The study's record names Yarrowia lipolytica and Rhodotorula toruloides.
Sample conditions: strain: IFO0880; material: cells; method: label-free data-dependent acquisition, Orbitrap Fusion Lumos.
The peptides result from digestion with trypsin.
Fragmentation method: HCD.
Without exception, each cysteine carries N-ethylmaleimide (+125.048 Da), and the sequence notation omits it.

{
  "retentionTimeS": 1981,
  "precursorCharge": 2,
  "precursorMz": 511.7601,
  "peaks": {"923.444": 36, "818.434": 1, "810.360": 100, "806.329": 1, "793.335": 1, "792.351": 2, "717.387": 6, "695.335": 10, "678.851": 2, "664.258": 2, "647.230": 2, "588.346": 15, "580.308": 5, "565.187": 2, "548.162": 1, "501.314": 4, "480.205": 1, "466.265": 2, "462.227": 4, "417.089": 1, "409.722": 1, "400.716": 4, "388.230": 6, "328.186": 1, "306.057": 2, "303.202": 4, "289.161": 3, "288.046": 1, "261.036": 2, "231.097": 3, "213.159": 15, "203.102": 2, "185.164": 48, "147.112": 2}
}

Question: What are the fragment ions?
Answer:
y1	147.112
a2	185.164
b2	213.159
y3	303.202
b3	328.186
y8^2+	462.227
y4	466.265
y5	580.308
y6	695.335
y7-H2O	792.351
y7-NH3	793.335
y7	810.360
y8	923.444

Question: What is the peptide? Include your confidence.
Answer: VLDDNYGVK
Estimated confidence: 0.99

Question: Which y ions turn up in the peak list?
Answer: y1, y3, y4, y5, y6, y7 and y8.

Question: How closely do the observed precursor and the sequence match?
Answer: theoretical_mz=511.7613; error=-2.3 ppm.

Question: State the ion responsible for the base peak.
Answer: The ion y7 gives the peak at m/z 810.360; it corresponds to the last 7 residues (DDNYGVK), charge 1+.